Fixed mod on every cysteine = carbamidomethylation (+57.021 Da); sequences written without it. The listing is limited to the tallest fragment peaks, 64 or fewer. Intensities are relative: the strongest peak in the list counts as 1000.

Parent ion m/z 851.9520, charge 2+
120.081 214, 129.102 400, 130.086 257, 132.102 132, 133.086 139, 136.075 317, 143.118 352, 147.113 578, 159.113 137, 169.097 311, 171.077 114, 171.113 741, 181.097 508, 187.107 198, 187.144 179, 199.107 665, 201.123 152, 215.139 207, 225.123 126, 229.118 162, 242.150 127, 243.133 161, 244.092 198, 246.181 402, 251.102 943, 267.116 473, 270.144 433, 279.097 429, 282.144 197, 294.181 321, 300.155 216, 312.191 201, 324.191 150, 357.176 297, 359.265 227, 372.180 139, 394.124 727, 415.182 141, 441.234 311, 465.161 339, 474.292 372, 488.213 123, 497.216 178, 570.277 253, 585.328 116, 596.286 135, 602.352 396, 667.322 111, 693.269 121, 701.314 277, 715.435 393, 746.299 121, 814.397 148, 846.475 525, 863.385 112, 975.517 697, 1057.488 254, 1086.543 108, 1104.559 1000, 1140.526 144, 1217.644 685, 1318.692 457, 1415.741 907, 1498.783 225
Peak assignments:
y1-H2O: 129.102
y1-NH3: 130.086
y1: 147.113
a2: 159.113
b2-H2O: 169.097
internal-TP-CO: 171.113
internal-TP-H2O: 181.097
b2: 187.107
internal-TL-CO: 187.144
internal-TP: 199.107
internal-DI-CO: 201.123
internal-TL: 215.139
internal-LE-H2O: 225.123
internal-DI: 229.118
internal-IQ: 242.150
internal-LE: 243.133
internal-QD: 244.092
y2: 246.181
b3-H2O: 270.144
internal-TPT-H2O: 282.144
internal-PTL-H2O: 294.181
internal-TPT: 300.155
internal-PTL: 312.191
internal-IQD: 357.176
y3: 359.265
internal-PTLE: 441.234
y4: 474.292
internal-PTLEE: 570.277
y5-NH3: 585.328
y5: 602.352
internal-PTLEEM: 701.314
y6: 715.435
y7: 846.475
y8: 975.517
y9-H2O: 1086.543
y9: 1104.559
y10: 1217.644
y11: 1318.692
y12: 1415.741
y13-H2O: 1498.783
Best candidate: VSTPTLEEMIQDIVK 99%
Mods: none; Mass error: +2.1 ppm; Intensity explained: 70%; Bonds covered: 13 of 14; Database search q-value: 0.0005; Precursor neutral mass: 1701.889 Da; Stretches of unproven order: V1-S2

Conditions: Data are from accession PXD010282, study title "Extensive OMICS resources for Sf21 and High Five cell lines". The study's record names Spodoptera frugiperda and Trichoplusia ni. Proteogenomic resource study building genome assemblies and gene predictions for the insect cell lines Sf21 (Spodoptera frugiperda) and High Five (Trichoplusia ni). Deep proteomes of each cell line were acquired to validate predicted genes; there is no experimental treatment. Sample conditions: strain: Sf21; material: cells; extract: tryptic peptides, high pH reversed-phase prefractionated; method: MaxQuant Andromeda peak list, HCD FTMS. Proteins were subjected to digestion with trypsin. Processing: isotope clusters collapsed and converted to charge 1; other peaks left as measured.